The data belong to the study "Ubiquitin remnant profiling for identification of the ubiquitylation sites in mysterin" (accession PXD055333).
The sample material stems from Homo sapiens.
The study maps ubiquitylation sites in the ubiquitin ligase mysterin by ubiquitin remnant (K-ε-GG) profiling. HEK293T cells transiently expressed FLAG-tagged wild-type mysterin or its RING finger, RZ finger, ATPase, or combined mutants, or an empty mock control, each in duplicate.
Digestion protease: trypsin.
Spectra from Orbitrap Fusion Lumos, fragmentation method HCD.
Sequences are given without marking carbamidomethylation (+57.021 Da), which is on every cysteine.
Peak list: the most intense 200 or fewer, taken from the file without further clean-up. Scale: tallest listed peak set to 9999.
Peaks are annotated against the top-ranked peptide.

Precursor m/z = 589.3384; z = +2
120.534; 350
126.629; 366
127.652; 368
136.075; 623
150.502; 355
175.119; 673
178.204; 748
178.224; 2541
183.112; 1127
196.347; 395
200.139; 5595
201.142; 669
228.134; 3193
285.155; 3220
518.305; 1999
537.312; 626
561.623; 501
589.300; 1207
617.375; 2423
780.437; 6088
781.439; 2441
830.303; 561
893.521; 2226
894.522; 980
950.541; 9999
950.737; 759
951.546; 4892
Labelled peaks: y1 +R = 175.12; y3 +K[+114.0429]T = 518.31; y4 +V = 617.38; y5 +Y = 780.44; y6 +L = 893.52; y7 +G = 950.54; b2 +NL = 228.13; b3 +G = 285.16; a2 = 200.14; Y immonium = 136.08; a2 13C = 201.14; y5 13C = 781.44; y6 13C = 894.52; y7 13C = 951.55
Candidate sequences: {"NLGLYVK[+114.0429]TR": "very high"}
Theoretical neutral mass: 1176.6615 Da
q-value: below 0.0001
From protein: Neutral alpha-glucosidase AB (GANAB, Q14697)